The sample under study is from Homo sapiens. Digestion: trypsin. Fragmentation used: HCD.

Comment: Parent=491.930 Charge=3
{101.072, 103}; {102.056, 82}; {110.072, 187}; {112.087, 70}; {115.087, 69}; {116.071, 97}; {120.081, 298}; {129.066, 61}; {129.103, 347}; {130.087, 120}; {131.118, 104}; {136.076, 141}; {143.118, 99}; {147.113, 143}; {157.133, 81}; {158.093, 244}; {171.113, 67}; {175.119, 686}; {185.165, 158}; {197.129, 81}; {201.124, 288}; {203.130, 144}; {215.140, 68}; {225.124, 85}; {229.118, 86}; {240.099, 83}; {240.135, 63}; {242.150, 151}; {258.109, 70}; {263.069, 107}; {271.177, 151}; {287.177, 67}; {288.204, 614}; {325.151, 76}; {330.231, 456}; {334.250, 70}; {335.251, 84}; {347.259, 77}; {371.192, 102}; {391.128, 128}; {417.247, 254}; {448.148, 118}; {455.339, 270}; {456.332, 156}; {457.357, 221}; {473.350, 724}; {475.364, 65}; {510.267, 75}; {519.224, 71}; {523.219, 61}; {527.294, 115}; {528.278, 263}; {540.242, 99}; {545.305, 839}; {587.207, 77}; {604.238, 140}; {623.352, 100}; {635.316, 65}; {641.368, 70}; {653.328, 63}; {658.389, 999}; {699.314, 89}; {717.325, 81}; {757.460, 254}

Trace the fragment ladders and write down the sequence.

Neutral mass 1472.768 Da (precursor m/z 491.930, 3+).

y ions: C-terminus first, starting mass water plus a proton (19.018):
y1 175.119: +156.101 = R
y2 288.204: +113.085 = L/I
y3 417.247: +129.043 = E
y4 545.305: +128.058 = Q
y5 658.389: +113.084 = L/I
y6 757.460: +99.071 = V
Remainder from the last y ion to MH+: 716.32 = a gap, left open

In the b series, reading runs from the N-terminus and begins at a proton (1.007):
b2 263.069: +262.062 = a gap that could be D + M(+15.99), or M + M
b3 391.128: +128.059 = Q
b4 448.148: +57.020 = G
b? 604.238: +156.090 = a gap that could be R, or G + V
b? 717.325: +113.087 = L/I

Sequence with mass gaps: [262.062 Da]QG[156.090 Da]LVLQELR. Any L could be I.

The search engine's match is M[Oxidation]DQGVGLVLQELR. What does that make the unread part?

- M[Oxidation]D: calculated 262.062, observed 262.062
- VG: calculated 156.090, observed 156.090
Calculated mass 1472.766 Da; observed 1472.768 Da.

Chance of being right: 0.99
What each peak is: 658.389 -> y5; 545.305 -> y4; 175.119 -> y1; 288.204 -> y2; 528.278 -> y4-17; 417.247 -> y3; 757.460 -> y6; 158.093 -> y1-17; 242.150 -> LQ internal; 271.177 -> y2-17; 604.238 -> b6; 391.128 -> b3; 448.148 -> b4; 527.294 -> y4-18; 263.069 -> b2; 101.072 -> imm. Q; 371.192 -> LQE internal; 540.242 -> b6-64; 143.118 -> GL-28 internal; 699.314 -> b7-18; 240.099 -> QE-18 internal; 102.056 -> imm. E; 717.325 -> b7; 258.109 -> QE internal; 641.368 -> y5-17; 112.087 -> imm. R-17; 171.113 -> GL internal; 653.328 -> b7-64